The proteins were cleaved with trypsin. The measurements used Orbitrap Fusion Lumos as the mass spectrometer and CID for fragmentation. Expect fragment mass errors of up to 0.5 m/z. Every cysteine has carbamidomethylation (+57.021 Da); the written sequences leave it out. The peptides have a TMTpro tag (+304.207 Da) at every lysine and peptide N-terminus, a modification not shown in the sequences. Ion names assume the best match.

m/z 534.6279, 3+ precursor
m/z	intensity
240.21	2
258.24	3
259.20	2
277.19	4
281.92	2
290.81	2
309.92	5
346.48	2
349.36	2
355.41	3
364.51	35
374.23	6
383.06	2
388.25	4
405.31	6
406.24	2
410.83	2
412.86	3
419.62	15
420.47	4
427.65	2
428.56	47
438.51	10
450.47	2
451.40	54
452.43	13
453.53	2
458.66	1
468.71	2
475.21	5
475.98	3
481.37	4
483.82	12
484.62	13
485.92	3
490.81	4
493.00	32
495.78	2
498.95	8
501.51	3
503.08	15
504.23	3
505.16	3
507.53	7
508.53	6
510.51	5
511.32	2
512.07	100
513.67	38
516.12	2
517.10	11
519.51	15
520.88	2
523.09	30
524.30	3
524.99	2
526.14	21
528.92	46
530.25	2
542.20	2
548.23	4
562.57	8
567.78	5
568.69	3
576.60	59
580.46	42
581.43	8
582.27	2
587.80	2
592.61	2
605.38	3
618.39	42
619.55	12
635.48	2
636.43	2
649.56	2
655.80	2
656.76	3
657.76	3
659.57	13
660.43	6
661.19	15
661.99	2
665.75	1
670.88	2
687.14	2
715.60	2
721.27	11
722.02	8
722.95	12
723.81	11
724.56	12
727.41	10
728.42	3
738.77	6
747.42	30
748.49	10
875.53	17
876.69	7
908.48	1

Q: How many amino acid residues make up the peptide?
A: Residues: 8.

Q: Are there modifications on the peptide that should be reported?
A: Yes, this peptide carries oxidation on M6.

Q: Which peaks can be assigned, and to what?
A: 364.51 = y3++, 374.23 = b4++, 428.56 = y4++, 438.51 = b5++, 451.40 = y1, 452.43 = y1 13C, 483.82 = y5-H2O++, 493.00 = y5++, 512.07 = b6++, 519.51 = b2, 528.92 = prec-H2O+++, 576.60 = b7++, 580.46 = y2, 581.43 = y2 13C, 618.39 = b3, 619.55 = b3 13C, 727.41 = y3, 728.42 = y3 13C, 747.42 = b4, 748.49 = b4 13C, 875.53 = b5, 876.69 = b5 13C

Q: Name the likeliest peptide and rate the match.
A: DVVEQM(+15.99)EK
ID confidence: very strong
Next best: nothing close

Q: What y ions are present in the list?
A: y1, y2, y3, y4 and y5.